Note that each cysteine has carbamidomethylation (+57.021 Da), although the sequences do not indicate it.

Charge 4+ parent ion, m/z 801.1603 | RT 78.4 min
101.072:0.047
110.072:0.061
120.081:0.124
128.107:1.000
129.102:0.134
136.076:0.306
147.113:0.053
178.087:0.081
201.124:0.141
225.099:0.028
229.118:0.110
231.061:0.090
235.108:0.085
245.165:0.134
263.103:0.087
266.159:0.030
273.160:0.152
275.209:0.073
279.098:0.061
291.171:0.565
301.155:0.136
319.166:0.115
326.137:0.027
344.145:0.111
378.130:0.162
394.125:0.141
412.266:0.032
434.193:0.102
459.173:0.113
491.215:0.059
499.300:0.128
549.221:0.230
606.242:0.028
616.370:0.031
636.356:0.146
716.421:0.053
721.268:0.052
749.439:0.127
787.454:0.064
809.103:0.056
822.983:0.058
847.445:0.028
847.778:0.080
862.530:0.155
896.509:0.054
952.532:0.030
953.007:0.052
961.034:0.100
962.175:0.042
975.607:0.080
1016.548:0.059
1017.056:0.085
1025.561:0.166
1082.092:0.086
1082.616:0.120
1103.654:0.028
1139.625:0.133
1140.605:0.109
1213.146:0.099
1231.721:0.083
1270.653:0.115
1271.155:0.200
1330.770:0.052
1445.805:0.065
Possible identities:
#1 [Acetyl]-LYDDIDFDIEEFAKDVGAQILLHSHKK - fairly high, 85%
#2 other - very low, 15%
Modified residues: acetylation on the N-terminus
Theoretical neutral mass: 3200.6030 Da
Bonds covered: 24 of 26
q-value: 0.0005
Protein match: Cytosolic non-specific dipeptidase (CNDP2, Q96KP4)
Organism: Homo sapiens
Measured neutral mass: 3200.612 Da
Fragment annotation:
101.072 imm. Q
110.072 imm. H
120.081 imm. F
128.107 a_1
129.102 y_1-H2O
136.076 imm. Y
147.113 y_1
201.124 int DI-CO
225.099 int HS
229.118 int DI
231.061 int DD
235.108 int DF-CO
263.103 int DF
266.159 int HK
275.209 y_2
279.098 int YD
291.171 a_2
301.155 b_2-H2O
319.166 b_2
344.145 int DDI
378.130 int DFD
394.125 int YDD
412.266 y_3
434.193 b_3
459.173 int DDID
491.215 int DIDF
499.300 y_4
549.221 b_4
616.370 y_11++
636.356 y_5
749.439 y_6
787.454 y_14++
809.103 y_21+++
822.983 y_15++
847.445 y_22+++
847.778 y_22+++ 13C
862.530 y_7
896.509 y_16++
952.532 y_17-NH3++
961.034 y_17++
975.607 y_8
1016.548 y_18-H2O++
1017.056 y_18-NH3++
1025.561 y_18++
1082.092 y_19++
1103.654 y_9
1139.625 y_20++
1213.146 y_21++
1231.721 y_11
1270.653 y_22++
1271.155 y_22++ 13C
1330.770 y_12
1445.805 y_13

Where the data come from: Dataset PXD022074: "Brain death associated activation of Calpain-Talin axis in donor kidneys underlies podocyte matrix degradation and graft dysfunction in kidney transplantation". Species of origin: Homo sapiens. Sample conditions: run type: fraction series; material: kidney cortex biopsy, pooled; fraction: gel slice 13. Digestion protease: trypsin. The data come from Q Exactive HF.